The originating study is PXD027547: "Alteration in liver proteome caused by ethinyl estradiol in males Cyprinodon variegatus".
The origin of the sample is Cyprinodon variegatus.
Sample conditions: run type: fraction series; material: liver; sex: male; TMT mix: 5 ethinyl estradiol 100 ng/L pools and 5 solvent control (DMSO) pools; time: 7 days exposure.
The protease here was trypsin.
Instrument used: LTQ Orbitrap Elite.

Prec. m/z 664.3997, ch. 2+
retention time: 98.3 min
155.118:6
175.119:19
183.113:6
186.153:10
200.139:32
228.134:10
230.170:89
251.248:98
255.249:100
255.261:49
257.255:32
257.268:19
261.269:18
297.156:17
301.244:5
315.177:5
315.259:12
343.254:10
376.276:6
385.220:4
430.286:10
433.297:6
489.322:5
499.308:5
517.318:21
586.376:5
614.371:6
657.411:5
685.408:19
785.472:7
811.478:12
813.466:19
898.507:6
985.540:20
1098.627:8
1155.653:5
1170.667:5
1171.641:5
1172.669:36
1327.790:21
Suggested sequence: [TMT6plex]-LSSPAQINLR - 0.99
Molecular formula: C55[13C]4H103N16[15N]O17; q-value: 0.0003
Peak labels: {"tag ion": 230.17, "b3": 517.32, "precursor": 1327.79, "y9": 985.54, "b5": 685.41, "b6": 813.47, "y1": 175.12, "int PAQ": 297.16, "a1": 315.26, "y7": 811.48, "b1": 343.25, "b2": 430.29, "a6": 785.47, "b4": 614.37, "y8": 898.51, "a3": 489.32, "a4": 586.38, "a5": 657.41, "b3-H2O": 499.31, "y3-NH3": 385.22}